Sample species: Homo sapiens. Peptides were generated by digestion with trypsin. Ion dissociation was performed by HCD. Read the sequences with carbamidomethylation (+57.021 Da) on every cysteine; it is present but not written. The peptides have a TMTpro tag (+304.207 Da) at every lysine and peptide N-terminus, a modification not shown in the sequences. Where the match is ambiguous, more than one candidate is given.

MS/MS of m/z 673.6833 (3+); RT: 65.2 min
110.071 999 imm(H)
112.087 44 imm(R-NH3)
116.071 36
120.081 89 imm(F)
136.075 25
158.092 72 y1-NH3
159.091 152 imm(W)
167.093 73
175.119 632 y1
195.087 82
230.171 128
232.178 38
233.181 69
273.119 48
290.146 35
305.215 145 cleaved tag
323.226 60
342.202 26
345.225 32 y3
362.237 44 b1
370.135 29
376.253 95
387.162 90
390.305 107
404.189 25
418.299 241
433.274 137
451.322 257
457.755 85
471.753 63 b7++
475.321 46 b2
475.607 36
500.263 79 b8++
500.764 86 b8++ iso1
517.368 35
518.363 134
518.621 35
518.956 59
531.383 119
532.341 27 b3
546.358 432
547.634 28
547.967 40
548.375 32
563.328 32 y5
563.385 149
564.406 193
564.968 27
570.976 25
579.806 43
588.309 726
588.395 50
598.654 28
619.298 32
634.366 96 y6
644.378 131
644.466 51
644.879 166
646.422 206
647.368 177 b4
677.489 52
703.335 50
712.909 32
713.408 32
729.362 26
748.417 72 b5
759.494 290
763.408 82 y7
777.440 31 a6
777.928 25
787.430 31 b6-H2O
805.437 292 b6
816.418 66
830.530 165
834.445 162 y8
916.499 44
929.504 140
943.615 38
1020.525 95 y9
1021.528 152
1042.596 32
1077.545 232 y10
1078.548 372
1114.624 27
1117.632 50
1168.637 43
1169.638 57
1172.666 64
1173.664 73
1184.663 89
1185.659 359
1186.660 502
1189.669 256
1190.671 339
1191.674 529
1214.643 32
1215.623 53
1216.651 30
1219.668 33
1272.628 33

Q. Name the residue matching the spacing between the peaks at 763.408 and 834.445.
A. Subtraction gives 71.037, which matches the residue mass of alanine (A) (71.037).

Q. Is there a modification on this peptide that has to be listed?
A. Nope.

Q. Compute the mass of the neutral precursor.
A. 2018.028 Da, where the mass equals 3 times (m/z − 1.00728).

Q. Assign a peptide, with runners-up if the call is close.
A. GLGDTGHGWAEAFAGIR
ID confidence: 99%